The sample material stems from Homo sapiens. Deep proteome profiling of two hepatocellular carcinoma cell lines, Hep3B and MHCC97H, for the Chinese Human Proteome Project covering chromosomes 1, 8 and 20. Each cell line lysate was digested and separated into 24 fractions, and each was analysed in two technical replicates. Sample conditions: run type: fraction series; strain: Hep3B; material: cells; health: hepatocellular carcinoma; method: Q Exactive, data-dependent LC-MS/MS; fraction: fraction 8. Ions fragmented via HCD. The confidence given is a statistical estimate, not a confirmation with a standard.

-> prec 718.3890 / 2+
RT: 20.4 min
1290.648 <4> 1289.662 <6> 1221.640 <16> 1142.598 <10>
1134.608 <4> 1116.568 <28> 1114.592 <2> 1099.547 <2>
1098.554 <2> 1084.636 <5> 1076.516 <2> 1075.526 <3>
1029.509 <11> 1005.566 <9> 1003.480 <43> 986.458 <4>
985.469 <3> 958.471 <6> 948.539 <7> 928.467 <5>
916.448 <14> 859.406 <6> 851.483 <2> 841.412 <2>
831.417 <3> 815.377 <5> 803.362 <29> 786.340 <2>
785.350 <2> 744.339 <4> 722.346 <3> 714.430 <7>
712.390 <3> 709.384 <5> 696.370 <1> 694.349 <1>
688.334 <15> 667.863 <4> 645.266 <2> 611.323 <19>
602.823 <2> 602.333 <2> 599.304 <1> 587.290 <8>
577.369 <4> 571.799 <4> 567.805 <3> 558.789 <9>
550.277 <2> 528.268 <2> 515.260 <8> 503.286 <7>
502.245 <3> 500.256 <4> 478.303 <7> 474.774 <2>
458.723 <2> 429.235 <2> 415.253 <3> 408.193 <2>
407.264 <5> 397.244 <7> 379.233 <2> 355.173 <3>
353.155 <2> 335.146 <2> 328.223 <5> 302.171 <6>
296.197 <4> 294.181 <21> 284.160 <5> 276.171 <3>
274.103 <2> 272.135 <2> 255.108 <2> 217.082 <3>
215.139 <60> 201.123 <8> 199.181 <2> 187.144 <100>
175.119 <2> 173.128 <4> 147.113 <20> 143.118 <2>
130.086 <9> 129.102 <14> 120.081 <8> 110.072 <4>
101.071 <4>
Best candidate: TLSEGPHHVALFK
Conf.: 99%
Molecular formula: C66H102N18O18 | Monoisotopic mass: 1434.7619 Da | Mass error: +1.0 ppm | Precursor neutral mass: 1434.763 Da | Stretches of unproven order: none
Fragment matches: 147.113 is y_1; 294.181 is y_2; 407.264 is y_3; 478.303 is y_4; 577.369 is y_5; 714.430 is y_6; 851.483 is y_7; 948.539 is y_8; 474.774 is y_8++; 1005.566 is y_9; 503.286 is y_9++; 1134.608 is y_10; 567.805 is y_10++; 1221.640 is y_11; 611.323 is y_11++; 667.863 is y_12++; 215.139 is b_2; 302.171 is b_3; 722.346 is b_7; 859.406 is b_8; 958.471 is b_9; 1029.509 is b_10; 515.260 is b_10++; 1142.598 is b_11; 571.799 is b_11++; 1289.662 is b_12; 129.102 is y_1-H2O; 130.086 is y_1-NH3; 276.171 is y_2-H2O; 284.160 is b_3-H2O; 187.144 is a_2; 694.349 is a_7; 709.384 is prec-H2O++; 173.128 is int. LS-CO; 201.123 is int. LS; 217.082 is int. SE; 274.103 is int. SEG; 110.072 is immonium H; 120.081 is immonium F